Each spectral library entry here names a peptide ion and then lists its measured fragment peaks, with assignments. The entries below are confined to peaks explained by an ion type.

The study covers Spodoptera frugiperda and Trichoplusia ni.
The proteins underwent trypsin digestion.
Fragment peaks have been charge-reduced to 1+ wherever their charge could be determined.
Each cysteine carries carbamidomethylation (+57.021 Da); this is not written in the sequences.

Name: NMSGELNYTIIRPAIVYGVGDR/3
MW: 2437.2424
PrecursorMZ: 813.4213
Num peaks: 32
136.076 7 imm. Y
158.092 2 y1-17
175.119 22 y1
187.144 3 int(TI-28)
197.129 2 int(TI-18)
215.139 4 int(TI)
218.096 23 a2
228.134 3 int(LN)
229.064 7 b2-17
243.134 3 int(EL)
246.090 17 b2
274.105 3 int(SGE)
333.123 3 b3
503.259 2 y5
666.322 3 y6
714.919 4 y13(2+)
745.384 2 b13(2+)
1016.540 9 y18-17(2+)
1025.067 3 y18(2+)
1046.563 14 y10
1185.635 3 y11-17
1202.668 3 y11
1298.724 4 y12-17
1315.754 4 y12
1374.677 2 b12-18
1692.942 18 y15
1789.959 2 y16-17
1806.985 30 y16
1920.071 33 y17
2106.135 43 y19
2175.151 9 y20-18
2193.166 100 y20
Match confidence: near certain, 99%

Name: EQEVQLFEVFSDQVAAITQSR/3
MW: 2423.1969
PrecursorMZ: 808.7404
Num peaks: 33
120.081 93 imm. F
175.119 25 y1
187.144 29 int(IT-28)
201.124 10 int(EV-28)
203.066 9 int(SD)
215.139 11 int(IT)
219.150 9 int(VF-28)
228.134 8 int(VQ)
229.118 9 int(EV)
235.107 7 int(FS)
240.098 27 b2-18
242.150 8 int(QL)
244.093 9 int(DQ)
247.144 7 int(VF)
258.107 9 b2
277.117 14 int(FE)
331.125 10 int(SDQ)
343.199 9 int(ITQ)
357.176 11 int(QEV)
369.141 25 b3-18
376.187 10 int(FEV)
390.207 14 y3
468.209 16 b4-18
491.257 31 y4
604.344 21 y5
675.377 42 y6
709.349 14 b6-18
727.364 12 b6
746.416 100 y7
845.485 25 y8
973.534 13 y9
1175.610 10 y11
1322.680 11 y12
Match confidence: near certain, 99%